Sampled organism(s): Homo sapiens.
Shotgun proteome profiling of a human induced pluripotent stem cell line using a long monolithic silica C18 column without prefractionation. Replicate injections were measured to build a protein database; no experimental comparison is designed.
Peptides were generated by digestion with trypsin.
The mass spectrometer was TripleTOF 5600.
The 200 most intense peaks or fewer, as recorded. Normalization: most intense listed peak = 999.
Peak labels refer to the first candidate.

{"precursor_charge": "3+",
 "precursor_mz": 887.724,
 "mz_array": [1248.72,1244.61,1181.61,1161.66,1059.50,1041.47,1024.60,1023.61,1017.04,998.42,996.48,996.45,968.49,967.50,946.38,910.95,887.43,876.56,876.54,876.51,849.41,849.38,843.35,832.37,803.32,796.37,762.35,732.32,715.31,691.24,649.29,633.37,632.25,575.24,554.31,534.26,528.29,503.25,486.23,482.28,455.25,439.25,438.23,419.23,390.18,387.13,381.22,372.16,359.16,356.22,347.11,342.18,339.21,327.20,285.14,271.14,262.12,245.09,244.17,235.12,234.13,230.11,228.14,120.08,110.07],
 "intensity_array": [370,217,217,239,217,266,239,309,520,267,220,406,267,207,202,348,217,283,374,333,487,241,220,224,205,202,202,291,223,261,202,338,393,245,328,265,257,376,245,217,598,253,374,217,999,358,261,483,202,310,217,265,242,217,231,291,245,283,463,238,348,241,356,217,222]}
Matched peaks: 120.08 -> immonium F, 234.13 -> a2, 262.12 -> b2, 372.16 -> b3-H2O, 387.13 -> int(PC(+57.02)E), 390.18 -> b3, 486.23 -> b4-NH3, 503.25 -> b4, 534.26 -> y5, 632.25 -> y6-NH3, 649.29 -> y6, 762.35 -> y7, 832.37 -> y8-NH3, 849.41 -> y8, 996.45 -> y9
First choice: NFQILPC(+57.02)EDDGQTFFSLDDGNTK - good
Formula: C115H169N29O42S | Calculated mass: 2660.1701 Da | Share of listed intensity explained: 28% | Source protein: Growth factor receptor-bound protein 10 (GRB10, Q13322) | Position in protein: 541-563 | Residues whose order the peaks leave open: N1-F2, L5-F14, D19-K23